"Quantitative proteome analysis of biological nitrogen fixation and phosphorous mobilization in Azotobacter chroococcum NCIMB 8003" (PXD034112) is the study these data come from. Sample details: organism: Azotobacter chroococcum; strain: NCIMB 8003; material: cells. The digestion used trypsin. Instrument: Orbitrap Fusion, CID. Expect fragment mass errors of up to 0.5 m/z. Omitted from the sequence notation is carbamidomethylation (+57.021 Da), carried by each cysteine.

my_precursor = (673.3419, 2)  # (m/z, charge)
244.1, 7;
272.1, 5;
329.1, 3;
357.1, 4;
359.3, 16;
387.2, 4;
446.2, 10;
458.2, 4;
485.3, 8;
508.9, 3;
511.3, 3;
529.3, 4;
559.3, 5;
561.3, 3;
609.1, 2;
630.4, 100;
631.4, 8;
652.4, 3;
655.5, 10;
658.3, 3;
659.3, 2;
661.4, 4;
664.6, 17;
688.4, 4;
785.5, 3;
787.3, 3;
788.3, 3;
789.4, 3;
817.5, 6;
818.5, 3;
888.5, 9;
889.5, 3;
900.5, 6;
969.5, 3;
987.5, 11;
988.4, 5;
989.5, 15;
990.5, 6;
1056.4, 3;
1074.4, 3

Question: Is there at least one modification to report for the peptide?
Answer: No reportable modification.

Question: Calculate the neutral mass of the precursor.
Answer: 1344.669 Da; that is (m/z − 1.00728) times 2.

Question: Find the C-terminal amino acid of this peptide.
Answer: R (arginine).

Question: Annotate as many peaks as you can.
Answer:
  272.1 y2
  359.3 y3
  446.2 y4
  559.3 y5
  688.4 y6
  817.5 y7
  888.5 y8
  989.5 y9
  244.1 b3
  357.1 b4
  458.2 b5
  529.3 b6
  658.3 b7
  787.3 b8
  900.5 b9
  987.5 b10
  1074.4 b11
  511.3 b6-H2O
  969.5 b10-H2O
  630.4 a7
  664.6 precursor-H2O++
  818.5 y7 13C
  889.5 y8 13C
  988.4 b10 13C
  990.5 y9 13C

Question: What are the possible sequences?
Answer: DAGLTAEEISSPR
Match probability: 99%